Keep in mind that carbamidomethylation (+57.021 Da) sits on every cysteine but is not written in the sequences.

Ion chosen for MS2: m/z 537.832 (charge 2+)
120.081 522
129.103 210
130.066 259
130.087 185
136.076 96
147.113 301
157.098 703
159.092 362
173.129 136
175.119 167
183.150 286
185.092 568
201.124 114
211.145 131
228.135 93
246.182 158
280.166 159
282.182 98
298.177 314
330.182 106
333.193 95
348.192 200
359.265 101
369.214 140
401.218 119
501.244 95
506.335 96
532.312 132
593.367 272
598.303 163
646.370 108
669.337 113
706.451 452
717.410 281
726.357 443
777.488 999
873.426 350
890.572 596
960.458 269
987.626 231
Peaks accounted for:
147.113 y1
246.182 y2
359.265 y3
506.335 y4
593.367 y5
706.451 y6
777.488 y7
890.572 y8
987.626 y9
185.092 b2
298.177 b3
369.214 b4
129.103 y1-H2O
130.087 y1-NH3
280.166 b3-H2O
157.098 a2
173.129 int LS-CO
183.150 int PL-CO
201.124 int LS
211.145 int PL
282.182 int PLA
330.182 int LSF-H2O
348.192 int LSF
120.081 immonium F
Proposed peptide: SPLALSFLVK (0.99)
Modified residues: none
Elemental formula: C52H87N11O13
Monoisotopic mass: 1073.6485 Da
Share of listed intensity explained: 69%
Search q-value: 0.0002
Source protein: Coatomer subunit gamma (Tb11.01.3740, Q382Z1)
Position in protein: 225-234
Species: Trypanosoma brucei
Precursor neutral mass: 1073.649 Da
Stretches of unproven order: none

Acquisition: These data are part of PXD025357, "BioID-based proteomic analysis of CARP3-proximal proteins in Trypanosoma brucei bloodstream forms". The sample originates from Trypanosoma brucei. Experimental condition: material: cells; time: bloodstream form. Proteolytic enzyme: trypsin. Mass spectrometer: Q Exactive. Fragment m/z values are singly charged equivalents where a charge could be assigned, and as recorded otherwise.